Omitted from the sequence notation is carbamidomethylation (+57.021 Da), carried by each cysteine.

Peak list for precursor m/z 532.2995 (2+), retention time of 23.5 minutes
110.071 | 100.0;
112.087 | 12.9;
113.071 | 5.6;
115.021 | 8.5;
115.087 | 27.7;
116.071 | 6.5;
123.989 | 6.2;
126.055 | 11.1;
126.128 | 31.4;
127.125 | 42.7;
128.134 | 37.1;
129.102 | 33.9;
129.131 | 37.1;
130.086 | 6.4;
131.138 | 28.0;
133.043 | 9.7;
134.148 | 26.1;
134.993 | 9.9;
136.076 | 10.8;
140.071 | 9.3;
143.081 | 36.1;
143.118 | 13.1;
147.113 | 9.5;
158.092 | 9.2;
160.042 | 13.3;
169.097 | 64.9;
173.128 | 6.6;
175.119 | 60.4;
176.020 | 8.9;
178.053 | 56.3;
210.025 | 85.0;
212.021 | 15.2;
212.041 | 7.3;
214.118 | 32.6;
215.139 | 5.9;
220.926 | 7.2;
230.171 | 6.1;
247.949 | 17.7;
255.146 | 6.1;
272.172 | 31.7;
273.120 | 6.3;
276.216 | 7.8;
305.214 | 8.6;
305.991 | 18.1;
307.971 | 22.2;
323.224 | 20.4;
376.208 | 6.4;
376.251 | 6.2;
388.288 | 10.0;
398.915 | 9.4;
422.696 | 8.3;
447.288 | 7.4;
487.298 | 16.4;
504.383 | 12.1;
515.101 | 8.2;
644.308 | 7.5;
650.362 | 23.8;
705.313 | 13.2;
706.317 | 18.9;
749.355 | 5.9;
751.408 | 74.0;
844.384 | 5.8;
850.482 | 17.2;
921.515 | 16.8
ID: AAAVTYSKPR - 0.99
Mods: none
Monoisotopic mass: 1062.5822 Da
Backbone bonds with an ion: 7 of 9
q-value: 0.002
Protein: ATP synthase F(0) complex subunit g, mitochondrial (Atp5mg, Q9CPQ8)
Residues: 17-26
Precursor neutral mass: 1062.584 Da
Specificity: one end was not made by the enzyme
Annotation: 175.119 y1, 272.172 y2, 487.298 y4, 650.362 y5, 751.408 y6, 376.208 y6(2+), 850.482 y7, 921.515 y8, 143.081 b2, 214.118 b3, 158.092 y1-NH3, 255.146 y2-NH3, 115.087 a2, 112.087 imm R-NH3, 136.076 imm Y

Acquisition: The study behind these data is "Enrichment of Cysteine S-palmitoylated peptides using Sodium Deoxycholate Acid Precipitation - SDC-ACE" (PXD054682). Organisms in this study: Acyrthosiphon pisum and Mus musculus. Recorded for this sample: material: tissue membrane protein fraction (pooled TMT mix of six tissues); tmt channels: kidney, heart, brain, liver, brown adipose tissue, white adipose tissue (2 replicates each), tissue mixture; extract: SDC-ACE enriched de-palmitoylated peptides; method: TMTpro labelling, high pH RP fractionation, Orbitrap Exploris 480, HCD; fraction: high pH fraction 03. The digestion used trypsin. Fragmentation was carried out by HCD.